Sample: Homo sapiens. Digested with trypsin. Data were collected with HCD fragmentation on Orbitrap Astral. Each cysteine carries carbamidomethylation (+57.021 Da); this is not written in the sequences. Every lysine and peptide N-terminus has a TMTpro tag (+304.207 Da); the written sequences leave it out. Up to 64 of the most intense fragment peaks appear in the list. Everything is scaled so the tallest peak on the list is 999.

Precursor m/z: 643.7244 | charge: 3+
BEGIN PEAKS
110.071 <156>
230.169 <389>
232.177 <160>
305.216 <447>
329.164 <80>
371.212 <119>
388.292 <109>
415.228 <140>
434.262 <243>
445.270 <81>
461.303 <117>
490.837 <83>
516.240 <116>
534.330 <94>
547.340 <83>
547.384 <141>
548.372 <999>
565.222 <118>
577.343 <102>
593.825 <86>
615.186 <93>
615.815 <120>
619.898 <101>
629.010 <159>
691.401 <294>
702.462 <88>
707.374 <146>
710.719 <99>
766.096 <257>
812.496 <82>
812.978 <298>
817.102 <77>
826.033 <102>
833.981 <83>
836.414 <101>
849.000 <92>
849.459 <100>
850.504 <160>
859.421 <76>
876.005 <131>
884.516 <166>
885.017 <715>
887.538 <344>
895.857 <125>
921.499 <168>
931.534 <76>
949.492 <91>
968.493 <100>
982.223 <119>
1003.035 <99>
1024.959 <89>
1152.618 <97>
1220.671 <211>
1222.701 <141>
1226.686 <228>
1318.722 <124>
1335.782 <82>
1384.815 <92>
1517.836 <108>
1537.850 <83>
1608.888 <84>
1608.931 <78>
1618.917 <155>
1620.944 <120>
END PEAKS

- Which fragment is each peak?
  [(548.372, "y(2) +PK"), (490.837, "y(3) 2+ +K"), (547.384, "y(4) 2+ +L"), (434.262, "b(1) +E"), (547.340, "b(2) +L"), (707.374, "b(3) +C"), (836.414, "b(4) +E"), (949.492, "b(5) +L"), (691.401, "b(6) 2+ +K"), (921.499, "a(5)"), (305.216, "cleaved tag")]

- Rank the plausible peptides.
  ELCELKPK 0.99